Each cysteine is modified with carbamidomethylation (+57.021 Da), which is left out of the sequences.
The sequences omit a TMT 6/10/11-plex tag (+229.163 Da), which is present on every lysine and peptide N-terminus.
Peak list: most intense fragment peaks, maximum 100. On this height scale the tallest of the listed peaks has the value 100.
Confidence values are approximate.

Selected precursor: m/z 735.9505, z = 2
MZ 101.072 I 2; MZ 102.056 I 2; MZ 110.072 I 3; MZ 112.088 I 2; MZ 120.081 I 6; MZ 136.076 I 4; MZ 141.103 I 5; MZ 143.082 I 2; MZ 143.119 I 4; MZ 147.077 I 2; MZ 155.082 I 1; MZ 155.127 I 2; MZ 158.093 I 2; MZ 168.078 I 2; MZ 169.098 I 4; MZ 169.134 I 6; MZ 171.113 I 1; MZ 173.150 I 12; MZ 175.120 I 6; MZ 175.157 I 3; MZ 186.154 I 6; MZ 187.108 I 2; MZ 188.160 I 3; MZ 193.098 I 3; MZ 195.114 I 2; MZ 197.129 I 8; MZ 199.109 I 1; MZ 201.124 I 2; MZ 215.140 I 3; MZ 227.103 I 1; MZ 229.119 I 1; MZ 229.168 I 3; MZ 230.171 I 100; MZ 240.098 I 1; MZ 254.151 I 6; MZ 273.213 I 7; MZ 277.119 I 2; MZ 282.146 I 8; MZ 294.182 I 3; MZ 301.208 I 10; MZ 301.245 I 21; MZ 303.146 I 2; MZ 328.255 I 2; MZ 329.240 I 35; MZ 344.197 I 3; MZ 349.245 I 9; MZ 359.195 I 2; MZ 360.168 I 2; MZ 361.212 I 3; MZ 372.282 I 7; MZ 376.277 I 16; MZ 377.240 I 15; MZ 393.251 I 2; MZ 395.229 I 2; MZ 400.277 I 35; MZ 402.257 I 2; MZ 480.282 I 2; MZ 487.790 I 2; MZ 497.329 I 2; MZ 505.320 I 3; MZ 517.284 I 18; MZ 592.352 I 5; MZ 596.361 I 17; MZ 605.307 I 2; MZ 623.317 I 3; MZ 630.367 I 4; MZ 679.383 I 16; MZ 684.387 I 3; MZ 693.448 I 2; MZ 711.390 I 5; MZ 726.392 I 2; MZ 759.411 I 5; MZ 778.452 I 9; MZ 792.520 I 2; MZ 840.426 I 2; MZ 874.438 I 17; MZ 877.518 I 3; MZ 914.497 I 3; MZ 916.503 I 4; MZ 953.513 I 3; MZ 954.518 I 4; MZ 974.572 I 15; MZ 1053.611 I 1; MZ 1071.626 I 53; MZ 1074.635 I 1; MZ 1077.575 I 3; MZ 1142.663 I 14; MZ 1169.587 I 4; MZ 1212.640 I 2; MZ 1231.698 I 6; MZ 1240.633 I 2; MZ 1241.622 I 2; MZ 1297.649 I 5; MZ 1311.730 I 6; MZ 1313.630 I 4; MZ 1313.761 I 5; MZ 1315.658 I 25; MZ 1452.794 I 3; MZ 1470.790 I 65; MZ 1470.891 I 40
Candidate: VAPPVVSSEK
Probability correct: 99%
PTMs: only the fixed ones; Theoretical neutral mass: 1469.8859 Da; Precursor mass error: +0.4 ppm; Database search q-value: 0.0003; Protein's organism: Cupriavidus necator; Cleavage: one end was not made by the enzyme
Assigned peaks: 230.171 -> intact tag; 1071.626 -> y8; 1470.891 -> prec; 400.277 -> b2; 329.240 -> b1; 301.245 -> a1; 376.277 -> y1; 679.383 -> y4; 974.572 -> y7; 1142.663 -> y9; 778.452 -> y5; 372.282 -> a2; 592.352 -> y3; 294.182 -> int. PPV; 505.320 -> y2; 877.518 -> y6; 792.520 -> b6; 393.251 -> int. PPVV; 102.056 -> imm. E; 497.329 -> b3; 693.448 -> b5; 487.790 -> y7++; 480.282 -> int. PPVVS; 1053.611 -> y8-H2O

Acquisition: Sample species: Cupriavidus necator H16. Experimental condition: strain: H16; material: cells. The peptides result from digestion with trypsin. What were the spectra measured on? Q Exactive. Fragment m/z values are singly charged equivalents where a charge could be assigned, and as recorded otherwise.